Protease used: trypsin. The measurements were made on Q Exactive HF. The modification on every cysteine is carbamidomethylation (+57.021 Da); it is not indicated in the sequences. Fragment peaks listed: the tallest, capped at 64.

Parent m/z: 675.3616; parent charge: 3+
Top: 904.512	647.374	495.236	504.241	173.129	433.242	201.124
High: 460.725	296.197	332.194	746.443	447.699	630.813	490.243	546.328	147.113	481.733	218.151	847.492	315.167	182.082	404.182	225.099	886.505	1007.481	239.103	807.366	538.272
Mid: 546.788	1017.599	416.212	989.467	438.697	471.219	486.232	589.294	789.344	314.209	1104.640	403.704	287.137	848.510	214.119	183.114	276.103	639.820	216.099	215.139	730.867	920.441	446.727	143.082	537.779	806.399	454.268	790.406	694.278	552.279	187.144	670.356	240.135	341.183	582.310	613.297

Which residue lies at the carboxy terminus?
Lysine, i.e. K.

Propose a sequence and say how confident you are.
LSLMHSHNSIGTVTLTNAK 99%

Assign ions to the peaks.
[(147.11, "y1"), (173.13, "a2"), (183.11, "b2-H2O"), (187.14, "TL-CO internal"), (201.12, "b2"), (215.14, "TL internal"), (216.10, "TN internal"), (218.15, "y2"), (225.10, "HS internal"), (287.14, "TNA internal"), (296.20, "b3-H2O"), (314.21, "b3"), (315.17, "y3-NH3"), (332.19, "y3"), (403.70, "b7++"), (416.21, "y4-NH3"), (433.24, "y4"), (460.73, "b8++"), (495.24, "b9-H2O++"), (504.24, "b9++"), (546.33, "y5"), (582.31, "b5"), (589.29, "b11++"), (630.81, "b12-H2O++"), (639.82, "b12++"), (647.37, "y6"), (730.87, "b14-H2O++"), (746.44, "y7"), (806.40, "b7"), (847.49, "y8"), (886.51, "y9-H2O"), (904.51, "y9"), (920.44, "b8"), (989.47, "b9-H2O"), (1007.48, "b9"), (1017.60, "y10")]

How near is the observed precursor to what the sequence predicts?
Calc. m/z 675.3580, error +5.4 ppm.

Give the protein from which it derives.
Vitellogenin A (VgA, A0A1L5LBJ0, Locusta migratoria), residues 765 to 783.